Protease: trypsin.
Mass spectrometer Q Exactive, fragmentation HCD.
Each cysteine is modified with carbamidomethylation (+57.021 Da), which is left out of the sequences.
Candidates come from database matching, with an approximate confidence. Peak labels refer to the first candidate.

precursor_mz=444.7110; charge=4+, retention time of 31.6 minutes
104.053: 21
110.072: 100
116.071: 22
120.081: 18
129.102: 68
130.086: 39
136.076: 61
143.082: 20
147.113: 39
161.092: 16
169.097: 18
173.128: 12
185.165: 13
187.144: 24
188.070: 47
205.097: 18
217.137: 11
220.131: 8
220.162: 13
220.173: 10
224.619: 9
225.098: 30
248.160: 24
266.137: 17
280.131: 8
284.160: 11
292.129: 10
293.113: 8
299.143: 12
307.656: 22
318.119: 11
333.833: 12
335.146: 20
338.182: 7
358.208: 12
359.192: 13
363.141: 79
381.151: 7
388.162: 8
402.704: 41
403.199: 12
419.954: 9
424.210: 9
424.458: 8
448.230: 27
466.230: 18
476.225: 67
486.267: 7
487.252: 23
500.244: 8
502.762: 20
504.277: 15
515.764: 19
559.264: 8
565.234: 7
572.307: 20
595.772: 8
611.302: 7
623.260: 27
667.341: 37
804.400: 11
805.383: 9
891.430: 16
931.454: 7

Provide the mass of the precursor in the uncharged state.
1774.815 Da, found by subtracting 1.00728 from the m/z and multiplying the difference by 4.

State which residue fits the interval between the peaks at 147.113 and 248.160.
Observed 101.047, residue mass 101.048, matched to threonine (T).

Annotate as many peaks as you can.
110.072 (Imm-H), 363.141 (b(3)-H2O), 129.102 (y(1)-H2O), 476.225 (b(4)-H2O), 136.076 (Imm-Y), 402.704 (y(6)^2), 147.113 (y(1)), 130.086 (y(1)-NH3), 667.341 (y(5)), 225.098 (internal SH), 623.260 (b(5)-H2O), 248.160 (y(2)), 487.252 (y(4)-NH3), 116.071 (y(2)-NH3^2), 104.053 (Imm-M), 502.762 (y(8)^2), 891.430 (y(7)), 504.277 (y(4)), 359.192 (y(3)-NH3), 358.208 (y(3)-H2O), 804.400 (y(6)), 292.129 (internal YQ), 388.162 (internal SHY), 338.182 (internal LSH), 381.151 (b(3)), 486.267 (y(4)-H2O)

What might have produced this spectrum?
ENHLM(+15.99)MLSHYQQTK - 0.90 / ENHLMM(+15.99)LSHYQQTK - 0.10